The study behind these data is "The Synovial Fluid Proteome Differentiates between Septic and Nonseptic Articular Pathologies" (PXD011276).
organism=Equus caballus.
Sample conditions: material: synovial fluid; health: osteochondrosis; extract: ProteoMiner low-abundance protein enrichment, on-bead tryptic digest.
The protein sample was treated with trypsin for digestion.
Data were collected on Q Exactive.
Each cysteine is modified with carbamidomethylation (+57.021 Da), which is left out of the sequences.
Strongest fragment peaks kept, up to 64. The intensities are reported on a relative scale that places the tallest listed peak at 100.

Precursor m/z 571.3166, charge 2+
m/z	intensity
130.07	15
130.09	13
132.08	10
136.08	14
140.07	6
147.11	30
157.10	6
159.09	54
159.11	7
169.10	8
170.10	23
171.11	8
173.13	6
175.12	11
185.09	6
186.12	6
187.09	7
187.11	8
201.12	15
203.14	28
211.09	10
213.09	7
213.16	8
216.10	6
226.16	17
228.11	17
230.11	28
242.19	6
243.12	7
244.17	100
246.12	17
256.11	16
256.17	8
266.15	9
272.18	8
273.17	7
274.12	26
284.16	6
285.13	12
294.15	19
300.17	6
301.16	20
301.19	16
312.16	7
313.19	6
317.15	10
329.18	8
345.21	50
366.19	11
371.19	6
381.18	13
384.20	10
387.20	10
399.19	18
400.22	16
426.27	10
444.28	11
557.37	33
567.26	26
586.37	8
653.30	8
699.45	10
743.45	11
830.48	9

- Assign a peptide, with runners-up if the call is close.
  [Gln->pyro-Glu]-QTVSWLVTPK
How sure: very strong, 99%

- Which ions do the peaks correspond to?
  130.09: y1-NH3
147.11: y1
159.09: imm W
159.11: int. VS-CO
169.10: int. VS-H2O
173.13: int. TV-CO
185.09: a2
187.11: int. VS
201.12: int. TV
213.09: b2
213.16: int. LV
226.16: y2-H2O
244.17: y2
246.12: int. SW-CO
256.11: int. SW-H2O
272.18: int. WL-CO
274.12: int. SW
284.16: a3
294.15: b3-H2O
300.17: int. WL
312.16: b3
345.21: y3
371.19: a4
381.18: b4-H2O
387.20: int. SWL
399.19: b4
426.27: y4-H2O
444.28: y4
557.37: y5
567.26: b5-H2O
743.45: y6
830.48: y7
Probably co-isolated: HFVPGDPFLLQALVR, charge 3, m/z 570.32; its peaks: y1 175.12, b2 285.13, b3 384.20, y5 586.37, b6 653.30, y6 699.45